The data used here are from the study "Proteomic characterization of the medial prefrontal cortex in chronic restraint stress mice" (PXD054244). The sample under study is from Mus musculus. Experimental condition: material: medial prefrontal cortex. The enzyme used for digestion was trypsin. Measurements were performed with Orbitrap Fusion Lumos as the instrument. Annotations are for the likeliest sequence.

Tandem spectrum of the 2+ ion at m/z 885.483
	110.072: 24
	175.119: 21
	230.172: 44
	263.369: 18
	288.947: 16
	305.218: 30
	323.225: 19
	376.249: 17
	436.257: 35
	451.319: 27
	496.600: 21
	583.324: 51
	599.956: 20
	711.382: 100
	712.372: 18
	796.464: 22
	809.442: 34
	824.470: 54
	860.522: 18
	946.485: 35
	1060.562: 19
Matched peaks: 451.319 = y1+ +K[TMTpro] | 809.442 = y4+ +NDE | 946.485 = y5+ +H | 436.257 = b1+ +[TMTpro]-M | 583.324 = b2+ +F | 711.382 = b3+ +Q | 824.470 = b4+ +L | 110.072 = imm H
First choice: [TMTpro]-MFQLHNDEK[TMTpro] (confidence 0.99)
Modifications: a TMTpro tag on the N-terminus and a TMTpro tag on K9 | Elemental formula: C66[13C]14H126N16[15N]4O22S | Explained intensity: 56% | Bonds covered: 6 of 8 | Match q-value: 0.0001 | Organism: Mus musculus | Residues the ladder does not order: N6-E8